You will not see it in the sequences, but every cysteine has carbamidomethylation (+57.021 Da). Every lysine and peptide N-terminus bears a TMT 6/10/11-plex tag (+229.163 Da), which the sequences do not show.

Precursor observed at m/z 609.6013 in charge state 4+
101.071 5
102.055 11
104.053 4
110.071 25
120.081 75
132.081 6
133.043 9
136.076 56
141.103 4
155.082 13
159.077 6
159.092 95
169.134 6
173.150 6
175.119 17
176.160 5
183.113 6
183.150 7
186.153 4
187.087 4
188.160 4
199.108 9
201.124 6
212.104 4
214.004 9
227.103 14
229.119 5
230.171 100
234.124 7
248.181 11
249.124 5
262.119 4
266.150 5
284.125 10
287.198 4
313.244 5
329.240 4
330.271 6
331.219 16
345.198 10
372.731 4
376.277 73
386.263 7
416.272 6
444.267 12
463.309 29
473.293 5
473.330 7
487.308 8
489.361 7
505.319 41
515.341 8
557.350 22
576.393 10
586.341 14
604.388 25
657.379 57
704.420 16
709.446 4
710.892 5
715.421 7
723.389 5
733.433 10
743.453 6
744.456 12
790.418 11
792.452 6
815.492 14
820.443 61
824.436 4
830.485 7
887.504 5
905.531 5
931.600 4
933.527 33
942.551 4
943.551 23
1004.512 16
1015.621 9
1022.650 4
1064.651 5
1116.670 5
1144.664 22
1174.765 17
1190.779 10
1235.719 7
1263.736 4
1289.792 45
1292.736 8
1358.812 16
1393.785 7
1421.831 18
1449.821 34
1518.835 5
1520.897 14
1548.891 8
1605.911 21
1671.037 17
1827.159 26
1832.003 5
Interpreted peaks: 376.277: y_1 +K | 505.319: y_2 +E | 604.388: y_3 +V | 733.433: y_4 +E | 830.485: y_5 +P | 887.504: y_6 +G | 345.198: b_1 +D | 444.267: b_2 +V | 557.350: b_3 +L | 704.420: b_4 +F | 1174.765: b_6 +LK | 1289.792: b_7 +D | 1449.821: b_8 +C | 1548.891: b_9 +V | 1605.911: b_10 +G | 1832.003: b_12 +PE | 487.308: y_2-H2O | 715.421: y_4-H2O | 416.272: a_2 | 1421.831: a_8 | 1520.897: a_9 | 284.125: int(GPE) | 102.055: Imm-E | 120.081: Imm-F | 133.043: Imm-C(cam) | 230.171: cleaved tag
Assignment: DVLFLKDCVGPEVEK 0.99
Calculated mass: 2434.3750 Da
Share of listed intensity explained: 41%
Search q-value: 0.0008
Observed mass: 2434.376 Da
Residues whose order the peaks leave open: L5-K6

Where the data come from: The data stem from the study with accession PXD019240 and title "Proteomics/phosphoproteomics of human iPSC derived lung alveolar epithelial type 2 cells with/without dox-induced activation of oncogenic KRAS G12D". Taxon: Homo sapiens. Experimental condition: strain: iPSC line with NKX2-1 GFP and SFTPC tdTomato reporters; material: iPSC-derived alveolar epithelial type 2 cells; genotype: doxycycline-inducible KRAS G12D in AAVS1; extract: whole proteome; tmt mix: doxycycline vs vehicle. Protein digestion was performed with trypsin. Mass spectrometer used: Q Exactive HF-X. Where isotope peaks gave a fragment's charge, it was converted to its singly charged m/z.